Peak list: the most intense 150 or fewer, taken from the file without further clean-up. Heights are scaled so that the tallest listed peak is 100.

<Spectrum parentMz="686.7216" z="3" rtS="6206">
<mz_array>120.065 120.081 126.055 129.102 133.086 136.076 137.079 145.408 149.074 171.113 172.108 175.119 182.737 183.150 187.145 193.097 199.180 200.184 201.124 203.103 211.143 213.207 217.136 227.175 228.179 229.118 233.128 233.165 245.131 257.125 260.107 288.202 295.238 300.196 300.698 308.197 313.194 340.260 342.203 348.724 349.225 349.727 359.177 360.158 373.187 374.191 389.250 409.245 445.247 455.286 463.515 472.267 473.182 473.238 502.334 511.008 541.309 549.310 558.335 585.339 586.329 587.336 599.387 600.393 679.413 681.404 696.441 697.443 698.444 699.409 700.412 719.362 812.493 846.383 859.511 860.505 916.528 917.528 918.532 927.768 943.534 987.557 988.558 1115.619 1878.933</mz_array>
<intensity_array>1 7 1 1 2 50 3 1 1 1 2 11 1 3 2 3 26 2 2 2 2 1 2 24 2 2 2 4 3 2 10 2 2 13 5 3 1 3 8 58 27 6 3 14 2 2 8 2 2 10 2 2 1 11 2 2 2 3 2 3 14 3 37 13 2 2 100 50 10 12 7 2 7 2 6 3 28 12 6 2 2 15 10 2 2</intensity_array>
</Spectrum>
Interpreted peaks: {"696.44": "y6", "348.72": "y6^2", "136.08": "Imm-Y", "697.44": "y6 13C", "599.39": "y5", "916.53": "y8", "349.23": "y6^2 13C", "199.18": "a2", "227.18": "b2", "987.56": "y9", "586.33": "b5", "360.16": "internal LMN(deam)", "600.39": "y5 13C", "300.20": "y5^2", "699.41": "b6", "917.53": "y8 13C", "175.12": "y1", "473.24": "b4", "698.44": "y6 13C2", "988.56": "y9 13C", "260.11": "internal MQ", "455.29": "internal N(deam)LIL", "342.20": "internal N(deam)LI", "389.25": "y3", "700.41": "b6 13C", "812.49": "b7", "349.73": "y6^2 13C2", "859.51": "y7", "918.53": "y8 13C2", "300.70": "y5^2 13C", "308.20": "internal PPI", "245.13": "internal LM", "549.31": "y10-H2O^2", "137.08": "Imm-Y 13C", "340.26": "internal LIL", "587.34": "b5 13C", "183.15": "internal PI-CO", "1115.62": "y10", "679.41": "y6-NH3", "200.18": "a2 13C", "445.25": "a4", "257.13": "internal QAG", "288.20": "y2", "943.53": "b8", "409.25": "internal PPIT", "229.12": "internal N(deam)L", "228.18": "b2 13C", "558.34": "a5", "502.33": "y4", "681.40": "b6-H2O", "373.19": "internal LMQ", "217.14": "internal LM-CO", "201.12": "internal N(deam)L-CO", "211.14": "internal PI"}
Proposed sequence: LLMN(deam)LILMQAGYPPITIR, firm
Modified residues: deamidation on N4
Elemental formula: C95H160N22O24S2
Calculated mass: 2057.1417 Da
Matched intensity: 91%
Backbone bonds with an ion: 15 of 17
Source protein: Protein adenylyltransferase FICD (FICD, Q9BVA6)
Species: Homo sapiens
Observed mass: 2057.143 Da
Residues whose order the peaks leave open: M3-N4

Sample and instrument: The sample analysed here came from Homo sapiens. The study profiles proteins AMPylated by the human Fic enzyme HYPE in mammalian cell lysate using chemoproteomic ATP analogue probes and quantitative mass spectrometry. Runs compare lysates treated with different enzyme forms, probe against natural ATP, and titration series of ATP competitor and dilution. Experimental condition: method: LC-MS/MS Q Exactive. Enzyme used for proteolysis: trypsin. Fragmentation technique: HCD.